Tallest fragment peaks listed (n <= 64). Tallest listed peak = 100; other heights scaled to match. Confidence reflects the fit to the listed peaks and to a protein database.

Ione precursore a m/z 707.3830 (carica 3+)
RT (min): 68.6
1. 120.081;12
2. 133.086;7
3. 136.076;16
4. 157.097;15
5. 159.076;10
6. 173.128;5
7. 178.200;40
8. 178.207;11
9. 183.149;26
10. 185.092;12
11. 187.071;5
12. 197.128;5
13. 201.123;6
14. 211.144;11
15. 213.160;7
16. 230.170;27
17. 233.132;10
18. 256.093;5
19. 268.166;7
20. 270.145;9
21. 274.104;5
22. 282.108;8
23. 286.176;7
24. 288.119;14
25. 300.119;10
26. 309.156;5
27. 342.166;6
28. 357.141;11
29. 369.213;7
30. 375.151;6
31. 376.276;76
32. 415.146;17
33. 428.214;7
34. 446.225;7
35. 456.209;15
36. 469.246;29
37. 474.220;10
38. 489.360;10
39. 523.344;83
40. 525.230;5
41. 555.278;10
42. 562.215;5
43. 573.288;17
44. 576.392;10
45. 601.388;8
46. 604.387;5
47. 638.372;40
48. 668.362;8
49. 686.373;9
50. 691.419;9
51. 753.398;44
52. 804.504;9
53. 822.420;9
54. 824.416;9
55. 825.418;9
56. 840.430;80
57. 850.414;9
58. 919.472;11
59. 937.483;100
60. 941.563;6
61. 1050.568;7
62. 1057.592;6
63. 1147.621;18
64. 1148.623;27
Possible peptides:
1. TGESVVLSSIPLPSDDFK(+229.16): very high, 99%
Modified residues: a TMT 6/10/11-plex tag on K18
Calculated mass: 2119.1252 Da
Cleavages seen: 14 of 17
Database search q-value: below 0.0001
Precursor neutral mass: 2119.127 Da
Order taken from the database: T1-G2, S8-I10
Fragment matches:
1. 120.081;12 = F immonium
2. 133.086;7 = ?
3. 136.076;16 = ?
4. 157.097;15 = internal PS-CO
5. 159.076;10 = b2
6. 173.128;5 = internal LS-CO
7. 178.200;40 = ?
8. 178.207;11 = ?
9. 183.149;26 = internal IP-CO
10. 185.092;12 = internal PS
11. 187.071;5 = internal GE
12. 197.128;5 = ?
13. 201.123;6 = internal LS
14. 211.144;11 = internal IP
15. 213.160;7 = internal VL
16. 230.170;27 = cleaved tag
17. 233.132;10 = ?
18. 256.093;5 = internal GES-H2O
19. 268.166;7 = internal SVV-H2O
20. 270.145;9 = ?
21. 274.104;5 = internal GES
22. 282.108;8 = internal PSD-H2O
23. 286.176;7 = internal SVV
24. 288.119;14 = b3
25. 300.119;10 = internal PSD
26. 309.156;5 = ?
27. 342.166;6 = ?
28. 357.141;11 = b4-H2O
29. 369.213;7 = ?
30. 375.151;6 = b4
31. 376.276;76 = y1
32. 415.146;17 = internal PSDD
33. 428.214;7 = ?
34. 446.225;7 = a5
35. 456.209;15 = b5-H2O
36. 469.246;29 = y6 2+
37. 474.220;10 = b5
38. 489.360;10 = ?
39. 523.344;83 = y2
40. 525.230;5 = ?
41. 555.278;10 = b6-H2O
42. 562.215;5 = internal PSDDF
43. 573.288;17 = b6
44. 576.392;10 = ?
45. 601.388;8 = ?
46. 604.387;5 = ?
47. 638.372;40 = y3
48. 668.362;8 = b7-H2O
49. 686.373;9 = b7
50. 691.419;9 = ?
51. 753.398;44 = y4
52. 804.504;9 = ?
53. 822.420;9 = y5-H2O
54. 824.416;9 = ?
55. 825.418;9 = ?
56. 840.430;80 = y5
57. 850.414;9 = ?
58. 919.472;11 = y6-H2O
59. 937.483;100 = y6
60. 941.563;6 = ?
61. 1050.568;7 = y7
62. 1057.592;6 = ?
63. 1147.621;18 = y8
64. 1148.623;27 = ?

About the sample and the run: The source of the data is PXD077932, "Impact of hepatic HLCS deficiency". Taxonomy: Mus musculus. Sample conditions: run type: fraction series; material: liver; genotype: Hlcs floxed; time: 24 h fasted; tmt mix: eGFP-injected control and iCre-injected Hlcs liver knockout; fraction: 15. Cleavage enzyme: trypsin. Mass spectrometer Orbitrap Fusion Lumos, fragmentation HCD.